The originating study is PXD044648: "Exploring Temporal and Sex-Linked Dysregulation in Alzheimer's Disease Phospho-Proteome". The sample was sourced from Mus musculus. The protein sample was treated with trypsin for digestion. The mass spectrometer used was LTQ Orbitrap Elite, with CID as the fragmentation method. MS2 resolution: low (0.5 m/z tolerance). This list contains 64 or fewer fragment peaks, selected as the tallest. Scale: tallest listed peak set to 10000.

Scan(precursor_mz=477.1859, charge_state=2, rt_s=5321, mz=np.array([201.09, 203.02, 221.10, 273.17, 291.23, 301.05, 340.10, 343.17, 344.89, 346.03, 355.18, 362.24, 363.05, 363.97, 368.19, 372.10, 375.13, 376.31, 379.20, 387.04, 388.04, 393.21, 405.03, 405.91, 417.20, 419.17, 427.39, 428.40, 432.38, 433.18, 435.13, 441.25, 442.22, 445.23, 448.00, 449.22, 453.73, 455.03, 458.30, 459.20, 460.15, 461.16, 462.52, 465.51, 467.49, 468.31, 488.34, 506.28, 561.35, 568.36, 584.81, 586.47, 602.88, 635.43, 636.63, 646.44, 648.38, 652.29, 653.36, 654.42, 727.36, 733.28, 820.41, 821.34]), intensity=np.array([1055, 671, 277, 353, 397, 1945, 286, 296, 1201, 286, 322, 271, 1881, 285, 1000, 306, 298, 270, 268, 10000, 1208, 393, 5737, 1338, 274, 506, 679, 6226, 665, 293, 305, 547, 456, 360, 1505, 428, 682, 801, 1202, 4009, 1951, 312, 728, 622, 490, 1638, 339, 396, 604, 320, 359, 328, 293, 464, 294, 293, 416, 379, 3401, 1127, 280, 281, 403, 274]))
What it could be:
1. SFASLFS(+79.97)D (99%)
Chemical formula: C40H57N8O17P | Calculated mass: 952.3579 Da | Matched intensity: 31% | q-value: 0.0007 | Neutral mass: 952.357 Da
Peak assignments:
301.05  y2+ +S(+79.97)D
448.00  y3+ +F
561.35  y4+ +L
648.38  y5+ +S
393.21  b4+
506.28  b5+ +L
653.36  b6+ +F
820.41  b7+ +S(+79.97)
203.02  y2-H3PO4+
375.13  b4-H2O+
488.34  b5-H2O+
635.43  b6-H2O+
428.40  precursor-H3PO4++
468.31  precursor-H2O++
654.42  b6+ M+1
821.34  b7+ M+1